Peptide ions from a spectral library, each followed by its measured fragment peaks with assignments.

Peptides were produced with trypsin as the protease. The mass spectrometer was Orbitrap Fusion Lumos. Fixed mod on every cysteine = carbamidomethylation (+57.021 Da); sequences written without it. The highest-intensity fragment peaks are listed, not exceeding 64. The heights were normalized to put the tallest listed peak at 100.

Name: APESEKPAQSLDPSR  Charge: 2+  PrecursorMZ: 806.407
mass_to_charge:110.071 int:1
mass_to_charge:129.102 int:5
mass_to_charge:141.101 int:2 assignment:a2
mass_to_charge:147.111 int:1
mass_to_charge:159.075 int:1
mass_to_charge:169.096 int:2 assignment:b2
mass_to_charge:175.118 int:2 assignment:y1
mass_to_charge:178.214 int:1
mass_to_charge:212.103 int:14
mass_to_charge:225.098 int:1
mass_to_charge:227.101 int:2
mass_to_charge:240.134 int:4
mass_to_charge:258.144 int:8
mass_to_charge:268.127 int:3
mass_to_charge:280.127 int:1 assignment:b3-H2O
mass_to_charge:286.139 int:2
mass_to_charge:292.164 int:2
mass_to_charge:294.145 int:2
mass_to_charge:298.139 int:2 assignment:b3
mass_to_charge:310.175 int:10
mass_to_charge:341.186 int:1
mass_to_charge:342.175 int:2 assignment:y3-NH3
mass_to_charge:347.170 int:4
mass_to_charge:359.203 int:18 assignment:y3
mass_to_charge:365.183 int:1
mass_to_charge:366.186 int:1
mass_to_charge:375.166 int:14
mass_to_charge:393.176 int:2
mass_to_charge:407.194 int:3
mass_to_charge:424.217 int:4
mass_to_charge:435.187 int:1
mass_to_charge:443.178 int:1 assignment:internal-PESE
mass_to_charge:478.274 int:1
mass_to_charge:486.228 int:2
mass_to_charge:496.203 int:2 assignment:b5-H2O
mass_to_charge:503.259 int:4
mass_to_charge:504.245 int:9 assignment:b10-H2O++
mass_to_charge:514.213 int:2 assignment:b5
mass_to_charge:521.271 int:100
mass_to_charge:549.798 int:1 assignment:y10++
mass_to_charge:571.273 int:2 assignment:internal-PESEK
mass_to_charge:620.340 int:4
mass_to_charge:642.300 int:3 assignment:b6
mass_to_charge:658.346 int:1
mass_to_charge:691.351 int:1
mass_to_charge:740.393 int:1
mass_to_charge:741.373 int:1
mass_to_charge:742.378 int:16
mass_to_charge:770.883 int:2 assignment:y14++
mass_to_charge:788.394 int:15
mass_to_charge:797.862 int:2
mass_to_charge:970.493 int:24 assignment:y9
mass_to_charge:1098.593 int:3 assignment:y10
mass_to_charge:1253.604 int:4 assignment:b12
mass_to_charge:1314.657 int:2 assignment:y12
mass_to_charge:1611.779 int:58
Posterior probability: 90%

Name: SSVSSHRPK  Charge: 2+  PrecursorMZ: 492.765
mass_to_charge:109.348 int:19
mass_to_charge:110.325 int:22
mass_to_charge:136.238 int:21
mass_to_charge:138.879 int:20
mass_to_charge:166.648 int:23
mass_to_charge:170.442 int:28
mass_to_charge:175.072 int:31 assignment:b2
mass_to_charge:185.280 int:31
mass_to_charge:207.418 int:26
mass_to_charge:273.528 int:27
mass_to_charge:277.001 int:69
mass_to_charge:312.966 int:58
mass_to_charge:330.975 int:40
mass_to_charge:352.906 int:43
mass_to_charge:369.874 int:36
mass_to_charge:400.267 int:37 assignment:y3
mass_to_charge:414.852 int:81
mass_to_charge:426.202 int:34
mass_to_charge:466.245 int:32
mass_to_charge:537.326 int:43 assignment:y4
mass_to_charge:624.352 int:45 assignment:y5
mass_to_charge:633.307 int:28
mass_to_charge:711.390 int:100 assignment:y6
mass_to_charge:866.480 int:34
Posterior probability: 99%

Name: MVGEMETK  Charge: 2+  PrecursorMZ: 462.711
mass_to_charge:101.107 int:1 assignment:imm(K)
mass_to_charge:102.055 int:4 assignment:imm(E)
mass_to_charge:104.045 int:3
mass_to_charge:104.053 int:34 assignment:imm(M)
mass_to_charge:108.584 int:1
mass_to_charge:110.071 int:8
mass_to_charge:110.096 int:2
mass_to_charge:120.080 int:2
mass_to_charge:129.092 int:2
mass_to_charge:129.102 int:19 assignment:y1-H2O
mass_to_charge:130.086 int:4 assignment:y1-NH3
mass_to_charge:131.070 int:2
mass_to_charge:136.075 int:7
mass_to_charge:147.113 int:9 assignment:y1
mass_to_charge:149.081 int:2
mass_to_charge:155.117 int:3
mass_to_charge:157.097 int:2 assignment:internal-VG
mass_to_charge:158.100 int:40
mass_to_charge:159.091 int:2
mass_to_charge:171.113 int:2
mass_to_charge:175.119 int:4
mass_to_charge:185.092 int:2
mass_to_charge:187.071 int:5 assignment:internal-GE
mass_to_charge:193.096 int:4
mass_to_charge:203.121 int:100 assignment:a2
mass_to_charge:226.118 int:2
mass_to_charge:227.101 int:2
mass_to_charge:230.150 int:4 assignment:y2-H2O
mass_to_charge:231.116 int:10 assignment:b2
mass_to_charge:233.094 int:2 assignment:internal-EM-CO
mass_to_charge:248.160 int:27 assignment:y2
mass_to_charge:251.150 int:3
mass_to_charge:260.195 int:2
mass_to_charge:261.090 int:9 assignment:internal-EM
mass_to_charge:261.155 int:3
mass_to_charge:279.134 int:9
mass_to_charge:286.139 int:3 assignment:internal-VGE
mass_to_charge:318.110 int:8 assignment:internal-GEM
mass_to_charge:341.183 int:2
mass_to_charge:359.192 int:7 assignment:y3-H2O
mass_to_charge:362.138 int:3 assignment:internal-MET
mass_to_charge:377.202 int:6 assignment:y3
mass_to_charge:382.141 int:2
mass_to_charge:402.184 int:2
mass_to_charge:417.178 int:2 assignment:b4
mass_to_charge:419.159 int:2
mass_to_charge:447.153 int:6 assignment:internal-GEME
mass_to_charge:487.719 int:5
mass_to_charge:508.245 int:17 assignment:y4
mass_to_charge:511.298 int:4
mass_to_charge:530.191 int:2
mass_to_charge:545.232 int:7
mass_to_charge:548.200 int:3
mass_to_charge:579.253 int:2
mass_to_charge:606.316 int:2
mass_to_charge:619.285 int:2
mass_to_charge:637.286 int:3 assignment:y5
mass_to_charge:676.285 int:2
mass_to_charge:694.306 int:78 assignment:y6
mass_to_charge:695.444 int:4
mass_to_charge:769.378 int:4
mass_to_charge:793.372 int:27 assignment:y7
mass_to_charge:906.464 int:13
Posterior probability: 99%